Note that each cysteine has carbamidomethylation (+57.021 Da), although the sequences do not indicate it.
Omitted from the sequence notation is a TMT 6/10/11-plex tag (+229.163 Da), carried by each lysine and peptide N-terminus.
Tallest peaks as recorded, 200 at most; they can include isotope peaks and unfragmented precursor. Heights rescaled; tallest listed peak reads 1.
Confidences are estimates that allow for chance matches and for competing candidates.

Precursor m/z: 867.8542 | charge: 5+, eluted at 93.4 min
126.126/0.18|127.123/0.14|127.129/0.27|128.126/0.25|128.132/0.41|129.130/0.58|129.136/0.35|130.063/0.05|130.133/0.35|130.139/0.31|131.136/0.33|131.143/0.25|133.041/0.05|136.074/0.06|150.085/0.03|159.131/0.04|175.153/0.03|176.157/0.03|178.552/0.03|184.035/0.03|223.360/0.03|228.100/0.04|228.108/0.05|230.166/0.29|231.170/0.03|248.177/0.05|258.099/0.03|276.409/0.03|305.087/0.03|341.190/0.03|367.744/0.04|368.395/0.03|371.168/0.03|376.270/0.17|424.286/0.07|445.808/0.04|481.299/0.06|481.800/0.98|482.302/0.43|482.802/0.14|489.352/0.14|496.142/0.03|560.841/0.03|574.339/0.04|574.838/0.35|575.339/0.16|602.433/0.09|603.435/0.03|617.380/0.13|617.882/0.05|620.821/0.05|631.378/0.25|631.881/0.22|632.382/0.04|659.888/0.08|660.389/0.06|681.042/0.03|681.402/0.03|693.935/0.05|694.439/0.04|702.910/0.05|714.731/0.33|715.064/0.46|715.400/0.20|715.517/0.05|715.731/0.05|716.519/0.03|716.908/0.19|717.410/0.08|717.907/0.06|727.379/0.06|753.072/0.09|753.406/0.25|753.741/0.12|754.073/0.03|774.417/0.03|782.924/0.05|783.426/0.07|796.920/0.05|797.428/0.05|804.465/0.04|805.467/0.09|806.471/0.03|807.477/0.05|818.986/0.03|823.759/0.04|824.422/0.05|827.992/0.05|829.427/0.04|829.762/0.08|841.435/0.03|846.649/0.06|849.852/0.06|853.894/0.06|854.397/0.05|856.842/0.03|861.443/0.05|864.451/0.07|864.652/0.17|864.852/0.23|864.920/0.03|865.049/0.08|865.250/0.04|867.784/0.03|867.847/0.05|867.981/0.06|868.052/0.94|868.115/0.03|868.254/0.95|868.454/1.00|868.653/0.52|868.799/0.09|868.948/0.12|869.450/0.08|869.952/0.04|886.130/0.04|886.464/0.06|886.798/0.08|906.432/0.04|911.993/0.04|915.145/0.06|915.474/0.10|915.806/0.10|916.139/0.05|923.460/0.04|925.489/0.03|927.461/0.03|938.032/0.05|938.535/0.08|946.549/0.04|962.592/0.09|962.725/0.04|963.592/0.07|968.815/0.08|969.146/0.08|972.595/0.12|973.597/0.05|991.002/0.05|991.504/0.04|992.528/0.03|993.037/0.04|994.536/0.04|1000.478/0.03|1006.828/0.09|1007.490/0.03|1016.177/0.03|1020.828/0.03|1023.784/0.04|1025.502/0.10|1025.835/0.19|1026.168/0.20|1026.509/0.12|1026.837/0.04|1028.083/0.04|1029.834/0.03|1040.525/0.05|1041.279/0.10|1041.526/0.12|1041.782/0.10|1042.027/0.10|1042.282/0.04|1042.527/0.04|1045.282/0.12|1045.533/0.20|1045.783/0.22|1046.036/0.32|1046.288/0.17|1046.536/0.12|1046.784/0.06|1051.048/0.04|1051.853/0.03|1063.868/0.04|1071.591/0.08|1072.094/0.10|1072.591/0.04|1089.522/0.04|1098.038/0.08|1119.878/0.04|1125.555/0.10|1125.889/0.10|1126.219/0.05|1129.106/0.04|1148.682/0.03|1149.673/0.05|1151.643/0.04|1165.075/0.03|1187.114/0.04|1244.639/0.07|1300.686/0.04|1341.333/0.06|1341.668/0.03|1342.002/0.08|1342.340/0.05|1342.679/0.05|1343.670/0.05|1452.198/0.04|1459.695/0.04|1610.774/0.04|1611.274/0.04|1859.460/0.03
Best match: FKLDWLGNCSGLNDDSYGYREGKPCIIIK (99%)
Elemental formula: C184[13C]16H312N44[15N]4O54S2
Calculated monoisotopic mass: 4334.3003 Da
Explained intensity: 53%
From protein: Sodium/potassium-transporting ATPase subunit beta-1 (Atp1b1, P14094)
Position in protein: 151-179
Organism: Mus musculus
Stretches of unproven order: F1-K2, G11-L12, N13-D14, G18-E21, G22-K23, P24-C25
Assigned peaks:
126.126 → reporter
127.123 → reporter
127.129 → reporter
128.126 → reporter
128.132 → reporter
129.130 → reporter
129.136 → reporter
130.133 → reporter
130.139 → reporter
131.136 → reporter
131.143 → reporter
133.041 → imm C(cam)
136.074 → imm Y
230.166 → whole tag
231.170 → whole tag 13C
305.087 → int(CSG)
367.744 → b2++
371.168 → int(PCI)
376.270 → y1
424.286 → b3++
481.800 → b4++
482.302 → b4++ 13C
482.802 → b4++ 13C2
489.352 → y2
574.838 → b5++
575.339 → b5++ 13C
602.433 → y3
603.435 → y3 13C
631.378 → b6++
631.881 → b6++ 13C
632.382 → b6++ 13C2
659.888 → b7++
660.389 → b7++ 13C
693.935 → y8++
694.439 → y8++ 13C
714.731 → y14+++
715.064 → y14+++ 13C
715.400 → y14+++ 13C2
715.517 → y4
715.731 → y14+++ 13C3
716.519 → y4 13C
716.908 → b8++
717.410 → b8++ 13C
717.907 → b8++ 13C2
753.072 → y15+++
796.920 → b9++
797.428 → b9++ 13C
827.992 → y10-NH3++
829.427 → y17+++
829.762 → y17+++ 13C
864.451 → prec-NH3^5
864.652 → prec-NH3^5 13C
864.852 → prec-NH3^5 13C2
865.049 → prec-NH3^5 13C3
867.847 → prec^5
886.130 → y19+++
886.464 → y19+++ 13C
886.798 → y19+++ 13C2
915.145 → y20+++
915.474 → y20+++ 13C
915.806 → y20+++ 13C2
916.139 → y20+++ 13C3
925.489 → b12++
938.032 → y12-NH3++
938.535 → y12-NH3++ 13C
946.549 → y12++
962.592 → b4
963.592 → b4 13C
972.595 → y6
973.597 → y6 13C
1025.502 → y23+++
1025.835 → y23+++ 13C
1026.168 → y23+++ 13C2
1026.509 → y23+++ 13C3
1028.083 → y13++
1071.591 → y14++
1072.094 → y14++ 13C
1072.591 → y14++ 13C2
1129.106 → y15++

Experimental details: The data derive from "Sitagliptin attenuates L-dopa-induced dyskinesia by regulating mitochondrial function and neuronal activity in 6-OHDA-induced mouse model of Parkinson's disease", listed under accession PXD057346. The biological source of the sample is Mus musculus. Sample details: run type: fraction series; material: striatum; mixed conditions: vehicle + L-dopa and sitagliptin + L-dopa; fraction: fraction 07. The peptides result from digestion with trypsin. Acquisition: HCD on Orbitrap Exploris 240.